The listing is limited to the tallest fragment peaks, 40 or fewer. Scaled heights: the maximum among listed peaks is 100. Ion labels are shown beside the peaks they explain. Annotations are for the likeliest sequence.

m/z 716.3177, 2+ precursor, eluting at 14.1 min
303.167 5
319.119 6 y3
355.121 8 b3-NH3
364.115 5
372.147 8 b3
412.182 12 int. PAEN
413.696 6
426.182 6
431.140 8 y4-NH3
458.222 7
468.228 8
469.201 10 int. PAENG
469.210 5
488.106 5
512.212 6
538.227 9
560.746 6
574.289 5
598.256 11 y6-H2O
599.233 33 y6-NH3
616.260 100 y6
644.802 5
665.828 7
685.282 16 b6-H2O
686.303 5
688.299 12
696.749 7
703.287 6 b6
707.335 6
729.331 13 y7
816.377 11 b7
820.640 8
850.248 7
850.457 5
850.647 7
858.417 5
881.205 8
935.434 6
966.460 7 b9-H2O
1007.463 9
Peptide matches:
- DQQTTELPAENGE, 90%
Formula: C57H90N16O27 | Theoretical neutral mass: 1430.6161 Da | Share of listed intensity explained: 59% | Species: Mus musculus

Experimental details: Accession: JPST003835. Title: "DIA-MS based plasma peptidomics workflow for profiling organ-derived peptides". The sample material stems from Mus musculus. Recorded for this sample: material: kidney; extract: endogenous peptide extract. Which protease was used? None; the peptides were measured undigested. Which instrument? timsTOF HT.